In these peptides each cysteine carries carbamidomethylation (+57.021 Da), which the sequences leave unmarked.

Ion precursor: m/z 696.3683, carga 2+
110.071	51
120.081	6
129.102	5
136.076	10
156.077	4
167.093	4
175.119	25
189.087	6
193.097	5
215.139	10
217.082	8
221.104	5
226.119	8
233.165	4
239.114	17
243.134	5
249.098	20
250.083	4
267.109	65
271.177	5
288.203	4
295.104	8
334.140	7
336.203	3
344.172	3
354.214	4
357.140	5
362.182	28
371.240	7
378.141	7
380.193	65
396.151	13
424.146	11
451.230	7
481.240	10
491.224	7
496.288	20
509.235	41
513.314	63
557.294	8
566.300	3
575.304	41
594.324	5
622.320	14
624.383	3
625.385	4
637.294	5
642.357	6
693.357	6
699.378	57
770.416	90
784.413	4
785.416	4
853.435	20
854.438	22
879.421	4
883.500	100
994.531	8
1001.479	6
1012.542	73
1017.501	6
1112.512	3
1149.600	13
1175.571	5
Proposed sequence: LEHELAGEPQLR
Match probability: 0.99
Lower-ranked matches: none
Molecular formula: C60H98N18O20
Monoisotopic mass: 1390.7205 Da
Share of listed intensity explained: 82%
Bonds covered: 9 of 11
Organism: Homo sapiens
Observed mass: 1390.722 Da
Order not fixed by the main ion series: L1-E2, P9-Q10
Ions assigned: 110.071: H immonium; 175.119: y1; 215.139: a2; 226.119: internal PQ; 239.114: internal EH-CO; 243.134: b2; 249.098: internal EH-H2O; 267.109: internal EH; 271.177: y2-NH3; 288.203: y2; 362.182: b3-H2O; 378.141: internal EHE-H2O; 380.193: b3; 396.151: internal EHE; 451.230: internal HELA; 481.240: a4; 491.224: b4-H2O; 496.288: y4-NH3; 509.235: b4; 513.314: y4; 566.300: y10-H2O^2+; 575.304: y10^2+; 594.324: a5; 622.320: b5; 642.357: y5; 693.357: b6; 699.378: y6; 770.416: y7; 879.421: b8; 883.500: y8; 994.531: y9-H2O; 1012.542: y9; 1149.600: y10

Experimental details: organism=Homo sapiens. Sample details: clinical group: histologically normal; time: fetal; material: placenta; extract: basic reversed-phase peptide fractionation; method: basic reversed-phase fractionation, LTQ Orbitrap Elite; fraction: 22. Fragmentation was done with HCD.